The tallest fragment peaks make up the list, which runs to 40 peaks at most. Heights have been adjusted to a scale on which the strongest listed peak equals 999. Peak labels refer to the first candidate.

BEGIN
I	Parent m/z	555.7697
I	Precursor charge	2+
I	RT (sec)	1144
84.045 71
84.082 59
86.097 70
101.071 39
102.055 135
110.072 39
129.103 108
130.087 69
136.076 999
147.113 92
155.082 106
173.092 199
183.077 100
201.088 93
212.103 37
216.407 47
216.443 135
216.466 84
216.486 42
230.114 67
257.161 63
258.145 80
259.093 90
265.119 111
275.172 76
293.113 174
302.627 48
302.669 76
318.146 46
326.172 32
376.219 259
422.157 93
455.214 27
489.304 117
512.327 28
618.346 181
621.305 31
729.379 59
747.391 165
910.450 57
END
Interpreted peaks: 147.11 is y1 +K, 275.17 is y2 +Q, 376.22 is y3 +T, 489.30 is y4 +I, 618.35 is y5 +E, 747.39 is y6 +E, 910.45 is y7 +Y, 201.09 is b2 +EA, 129.10 is y1-H2O, 130.09 is y1-NH3, 257.16 is y2-H2O, 258.15 is y2-NH3, 729.38 is y6-H2O, 183.08 is b2-H2O, 102.06 is a1, 173.09 is a2, 212.10 is TQ-H2O internal, 230.11 is TQ internal, 259.09 is EE internal, 265.12 is YE-CO internal, 293.11 is YE internal, 422.16 is YEE internal, 84.05 is imm. E-H2O, 84.08 is imm. K-NH3, 86.10 is imm. L/I, 101.07 is imm. Q, 136.08 is imm. Y
Peptide: EAYEEITQK
Match confidence: near certain
Other candidates: none found
Modifications: none
Calculated monoisotopic mass: 1109.5241 Da
Precursor error: +0.7 ppm
Explained intensity: 83%
Bonds covered: 7 of 8
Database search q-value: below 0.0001
From protein: Annexin (EmuJ_000243600, A0A087W1V1)
Protein's organism: Echinococcus multilocularis

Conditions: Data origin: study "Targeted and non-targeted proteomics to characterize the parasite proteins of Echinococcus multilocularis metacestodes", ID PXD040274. Biological source: Echinococcus multilocularis. Sample conditions: material: metacestode vesicle tissue; method: nanoLC C18, Q Exactive, data-dependent label-free. Protease: trypsin. Fragmentation technique: HCD.